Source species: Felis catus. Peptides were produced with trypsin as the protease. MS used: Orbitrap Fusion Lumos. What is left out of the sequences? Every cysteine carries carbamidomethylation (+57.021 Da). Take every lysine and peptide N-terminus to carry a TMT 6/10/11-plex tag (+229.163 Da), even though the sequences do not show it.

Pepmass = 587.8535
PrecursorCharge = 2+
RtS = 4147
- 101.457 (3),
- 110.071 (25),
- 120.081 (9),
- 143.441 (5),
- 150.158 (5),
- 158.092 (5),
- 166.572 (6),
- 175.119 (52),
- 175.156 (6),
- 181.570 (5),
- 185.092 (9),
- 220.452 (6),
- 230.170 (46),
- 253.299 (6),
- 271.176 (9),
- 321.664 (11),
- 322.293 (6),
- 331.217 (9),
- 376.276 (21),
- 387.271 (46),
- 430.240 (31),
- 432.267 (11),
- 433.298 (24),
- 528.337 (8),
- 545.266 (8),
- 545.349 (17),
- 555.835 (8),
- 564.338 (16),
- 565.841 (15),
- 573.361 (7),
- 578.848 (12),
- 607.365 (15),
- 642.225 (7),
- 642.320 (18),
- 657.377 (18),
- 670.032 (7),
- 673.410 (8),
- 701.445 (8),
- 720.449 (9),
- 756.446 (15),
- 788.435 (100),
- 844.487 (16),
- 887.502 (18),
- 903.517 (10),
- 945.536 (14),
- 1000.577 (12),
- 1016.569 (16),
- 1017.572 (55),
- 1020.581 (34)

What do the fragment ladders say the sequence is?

Precursor m/z 587.8535 at 2+ works out to 1173.692 Da neutral mass.

The y-ion series, read from the C-terminus, with a start of 19.018 (water plus a proton):
y1 175.119: +156.101 = R
y3 387.271: +212.152 = a gap that may be L/I + V (this step gives no order)
y(n) 844.487: +457.216 = residues not identified by this step
Last y -> MH+ (whole peptide): 330.21 = T with the terminal +229.16

Here is the b series, read from the N-terminus and starting from a proton (1.007):
b1 331.217: +330.210 = T with the terminal +229.16
b2 432.267: +101.050 = T
b3 545.349: +113.082 = L/I
b4 673.410: +128.061 = Q
b5 788.435: +115.025 = D
b6 887.502: +99.067 = V
b7 1000.577: +113.075 = L/I
From: last b ion; to: whole peptide (MH+ - H2O); difference: 156.11 = R

Match = TTIQDVLR, mass (calc.) = 1173.692 Da. The ladders do not distinguish L from I.

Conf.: firm, 99%
Interpreted peaks: 158.092: y1-NH3, 175.119: y1, 230.170: intact tag, 271.176: y2-NH3, 331.217: b1, 387.271: y3, 432.267: b2, 545.349: b3, 578.848: parent-H2O++, 673.410: b4, 788.435: b5, 844.487: y7, 887.502: b6, 1000.577: b7